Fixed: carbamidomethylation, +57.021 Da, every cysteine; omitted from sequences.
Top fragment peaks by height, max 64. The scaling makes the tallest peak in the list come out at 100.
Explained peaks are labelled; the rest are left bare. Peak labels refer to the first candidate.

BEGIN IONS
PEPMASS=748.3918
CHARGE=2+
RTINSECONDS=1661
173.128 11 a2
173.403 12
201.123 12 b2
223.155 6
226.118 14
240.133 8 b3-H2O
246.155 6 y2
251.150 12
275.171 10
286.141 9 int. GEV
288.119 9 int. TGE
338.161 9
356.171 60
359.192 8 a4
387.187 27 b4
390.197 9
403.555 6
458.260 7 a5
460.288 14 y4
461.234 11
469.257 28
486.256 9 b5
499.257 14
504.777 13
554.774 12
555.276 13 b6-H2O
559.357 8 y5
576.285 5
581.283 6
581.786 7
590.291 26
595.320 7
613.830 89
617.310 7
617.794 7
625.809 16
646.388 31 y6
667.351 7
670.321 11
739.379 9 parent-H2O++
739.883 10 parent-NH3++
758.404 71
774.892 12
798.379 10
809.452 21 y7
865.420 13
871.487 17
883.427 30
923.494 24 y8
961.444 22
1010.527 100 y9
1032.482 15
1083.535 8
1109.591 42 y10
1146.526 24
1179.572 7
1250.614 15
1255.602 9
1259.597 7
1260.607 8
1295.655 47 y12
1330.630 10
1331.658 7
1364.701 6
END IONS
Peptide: VTGEVSNYSVTLAR
How sure: 0.99
Lower-ranked matches: none found
PTMs: none
Formula: C64H106N18O23
Error: +0.8 ppm
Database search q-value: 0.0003
Protein match: Heme-binding protein A (hbpA, A0A0D8FTQ9)
Location: 203-216

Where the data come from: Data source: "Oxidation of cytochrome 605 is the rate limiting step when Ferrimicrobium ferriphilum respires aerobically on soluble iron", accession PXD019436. Derived from Ferrimicrobium acidiphilum DSM 19497. Experimental condition: strain: DSM 19497; material: cells. Digestion was done with trypsin. The fragmentation method was HCD, and the measurements were made on Orbitrap Fusion.